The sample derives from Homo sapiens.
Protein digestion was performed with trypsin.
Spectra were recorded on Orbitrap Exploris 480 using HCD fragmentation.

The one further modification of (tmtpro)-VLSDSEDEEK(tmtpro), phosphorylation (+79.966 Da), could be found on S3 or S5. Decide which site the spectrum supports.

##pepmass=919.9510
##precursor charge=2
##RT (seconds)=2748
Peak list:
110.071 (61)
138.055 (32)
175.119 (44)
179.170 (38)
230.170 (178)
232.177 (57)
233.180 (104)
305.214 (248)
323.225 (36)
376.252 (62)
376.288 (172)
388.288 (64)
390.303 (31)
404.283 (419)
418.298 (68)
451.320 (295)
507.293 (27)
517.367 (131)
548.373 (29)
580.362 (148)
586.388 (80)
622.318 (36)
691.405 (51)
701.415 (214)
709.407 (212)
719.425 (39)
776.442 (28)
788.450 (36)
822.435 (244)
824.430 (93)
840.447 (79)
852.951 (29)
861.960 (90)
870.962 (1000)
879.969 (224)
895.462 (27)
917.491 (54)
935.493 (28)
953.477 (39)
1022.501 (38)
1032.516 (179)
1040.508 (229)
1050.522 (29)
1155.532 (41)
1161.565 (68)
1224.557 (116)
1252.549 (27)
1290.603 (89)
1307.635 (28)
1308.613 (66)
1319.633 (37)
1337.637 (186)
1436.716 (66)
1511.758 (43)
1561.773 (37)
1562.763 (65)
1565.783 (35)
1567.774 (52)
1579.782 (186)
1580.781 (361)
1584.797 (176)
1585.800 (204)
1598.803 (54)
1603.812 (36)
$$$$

The site is S3, that is, (tmtpro)-VLS(ph)DSEDEEK(tmtpro). When tested against y(6) at 1040.508 and y(7) at 1155.532, the placement at S3 holds and the placement at S5 does not.

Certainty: high
Interpreted peaks:
mz,ion
305.214,tag ion
376.288,a(1)
404.283,b(1)
451.320,y(1)
517.367,b(2)
580.362,y(2)
586.388,b(3)-H3PO4
701.415,b(4)-H3PO4
709.407,y(3)
788.450,b(5)-H3PO4
824.430,y(4)
870.962,parent-H3PO4^2
917.491,b(6)-H3PO4
953.477,y(5)
1022.501,y(6)-H2O
1032.516,b(7)-H3PO4
1040.508,y(6)
1155.532,y(7)
1161.565,b(8)-H3PO4
1224.557,y(8)-H3PO4
1290.603,b(9)-H3PO4
1337.637,y(9)-H3PO4